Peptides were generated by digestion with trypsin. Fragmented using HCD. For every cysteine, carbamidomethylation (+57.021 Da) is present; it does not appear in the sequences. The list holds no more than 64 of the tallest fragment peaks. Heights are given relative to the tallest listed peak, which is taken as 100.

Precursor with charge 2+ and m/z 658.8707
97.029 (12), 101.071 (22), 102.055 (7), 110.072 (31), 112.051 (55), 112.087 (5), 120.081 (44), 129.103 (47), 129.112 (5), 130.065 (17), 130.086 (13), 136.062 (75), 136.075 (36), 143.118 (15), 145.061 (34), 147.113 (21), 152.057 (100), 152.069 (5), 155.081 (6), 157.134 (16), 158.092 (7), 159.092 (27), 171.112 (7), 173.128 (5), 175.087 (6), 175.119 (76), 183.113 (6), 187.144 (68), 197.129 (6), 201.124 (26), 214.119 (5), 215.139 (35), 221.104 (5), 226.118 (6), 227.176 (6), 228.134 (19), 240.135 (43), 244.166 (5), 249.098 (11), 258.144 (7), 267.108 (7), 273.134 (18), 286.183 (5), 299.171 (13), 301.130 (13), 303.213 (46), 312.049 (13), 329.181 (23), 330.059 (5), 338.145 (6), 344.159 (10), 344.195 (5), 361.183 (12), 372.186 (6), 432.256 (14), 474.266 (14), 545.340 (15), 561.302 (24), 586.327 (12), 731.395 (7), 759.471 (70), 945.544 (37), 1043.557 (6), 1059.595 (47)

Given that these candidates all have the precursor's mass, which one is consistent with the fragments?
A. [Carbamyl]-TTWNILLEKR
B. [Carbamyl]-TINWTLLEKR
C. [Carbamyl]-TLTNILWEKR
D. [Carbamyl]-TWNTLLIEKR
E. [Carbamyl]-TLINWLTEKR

B: [Carbamyl]-TINWTLLEKR. Ion types: b and y; matched: 5 for A, 10 for B, 7 for C, 5 for D and 6 for E.

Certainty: near certain, 99%
Fragment assignments: 175.119 y1, 303.213 y2, 432.256 y3, 545.340 y4, 759.471 y6, 945.544 y7, 1059.595 y8, 145.061 b1, 258.144 b2, 372.186 b3, 158.092 y1-NH3, 286.183 y2-NH3, 240.135 b2-H2O, 344.195 a3, 102.055 imm. E, 112.087 imm. R-NH3, 129.112 imm. R, 159.092 imm. W